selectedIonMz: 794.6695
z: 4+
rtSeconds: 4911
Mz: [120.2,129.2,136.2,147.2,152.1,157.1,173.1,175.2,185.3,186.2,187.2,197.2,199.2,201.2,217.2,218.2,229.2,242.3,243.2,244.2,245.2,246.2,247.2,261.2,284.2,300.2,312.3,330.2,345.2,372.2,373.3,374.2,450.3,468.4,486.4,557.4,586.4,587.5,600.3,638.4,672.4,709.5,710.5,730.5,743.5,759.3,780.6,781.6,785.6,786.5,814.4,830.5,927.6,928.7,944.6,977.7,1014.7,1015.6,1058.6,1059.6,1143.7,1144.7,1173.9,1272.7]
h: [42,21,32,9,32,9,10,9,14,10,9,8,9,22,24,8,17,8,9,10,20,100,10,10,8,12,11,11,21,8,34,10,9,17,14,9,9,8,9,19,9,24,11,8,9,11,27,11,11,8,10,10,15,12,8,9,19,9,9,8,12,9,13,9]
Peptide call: MNVPFQLADSALDKLFLEESFAAGLHALK (confidence 0.99)
Modifications: none
Chemical formula: C146H227N35O42S
Monoisotopic mass: 3174.6424 Da
Bonds covered: 12 of 28
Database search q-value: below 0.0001
Protein's organism: Escherichia coli
Residues whose order the peaks leave open: M1-N2, P4-L7, A8-L17, G24-L25, H26-L28
Peak identities:
120.2 immonium F
129.2 y1-H2O
147.2 y1
242.3 y2-H2O
243.2 y2-NH3
246.2 b2
345.2 b3
450.3 y4-H2O
468.4 y4
638.4 y6
709.5 y7
710.5 y7 isotope
780.6 y8
781.6 y8 isotope
830.5 b7
927.6 y9
928.7 y9 isotope
1014.7 y10
1015.6 y10 isotope
1143.7 y11
1144.7 y11 isotope
1173.9 y22 2+
1272.7 y12

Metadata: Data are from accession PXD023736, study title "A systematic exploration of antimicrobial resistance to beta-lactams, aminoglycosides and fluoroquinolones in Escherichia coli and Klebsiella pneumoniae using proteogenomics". Sample origin: Escherichia coli. The sample: material: cell pellet; medium: Mueller-Hinton II broth; time: overnight culture. enzyme=trypsin. The measurements used Orbitrap Fusion Lumos as the mass spectrometer and HCD for fragmentation. Low-resolution MS/MS; allow 0.5 m/z on fragment masses.